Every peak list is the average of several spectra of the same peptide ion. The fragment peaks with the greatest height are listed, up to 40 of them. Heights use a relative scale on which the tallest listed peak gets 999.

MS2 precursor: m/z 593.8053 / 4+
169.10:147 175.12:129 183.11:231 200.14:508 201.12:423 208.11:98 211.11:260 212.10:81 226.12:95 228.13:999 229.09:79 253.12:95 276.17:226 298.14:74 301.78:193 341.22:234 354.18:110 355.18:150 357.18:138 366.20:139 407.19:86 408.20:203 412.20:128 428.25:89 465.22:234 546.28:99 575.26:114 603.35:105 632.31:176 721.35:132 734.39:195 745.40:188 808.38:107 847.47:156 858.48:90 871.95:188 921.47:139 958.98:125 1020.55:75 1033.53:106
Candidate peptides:
* NLEVSSPGLDRPLFTAEHYAR: fairly high
Intensity explained: 34%
Bond coverage: 6 of 20
Organism: Escherichia coli
Order not shown by the fragments: N1-L2, P7-E17, H18-A20
Explained peaks: 175.12 is y1; 546.28 is y4; 871.95 is y15(2+); 958.98 is y17(2+); 228.13 is b2; 357.18 is b3; 211.11 is b2-NH3; 200.14 is a2

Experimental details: The sample was prepared from Escherichia coli. The technique used to fragment the peptides was HCD.